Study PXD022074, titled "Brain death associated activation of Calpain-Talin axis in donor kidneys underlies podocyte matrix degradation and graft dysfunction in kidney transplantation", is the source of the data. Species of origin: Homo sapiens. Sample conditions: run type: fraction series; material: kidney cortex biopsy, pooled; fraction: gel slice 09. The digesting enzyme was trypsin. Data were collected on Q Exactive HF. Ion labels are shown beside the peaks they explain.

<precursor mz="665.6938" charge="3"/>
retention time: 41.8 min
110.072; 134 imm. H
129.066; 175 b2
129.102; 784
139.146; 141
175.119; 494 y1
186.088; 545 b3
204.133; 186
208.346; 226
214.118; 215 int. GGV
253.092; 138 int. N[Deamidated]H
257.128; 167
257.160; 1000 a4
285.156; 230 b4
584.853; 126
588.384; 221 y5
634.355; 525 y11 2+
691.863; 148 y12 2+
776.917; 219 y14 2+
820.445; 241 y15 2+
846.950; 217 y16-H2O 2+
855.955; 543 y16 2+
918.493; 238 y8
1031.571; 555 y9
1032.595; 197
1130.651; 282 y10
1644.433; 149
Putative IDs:
* AGGVASGLN[Deamidated]HVLTNDLTAKR (prob. 98%)
Modified residues: deamidation on N9; Calculated monoisotopic mass: 1994.0545 Da; Intensity explained: 76%; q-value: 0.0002; Protein: Scinderin (SCIN, Q9Y6U3); Protein's organism: Homo sapiens; Measured neutral mass: 1994.060 Da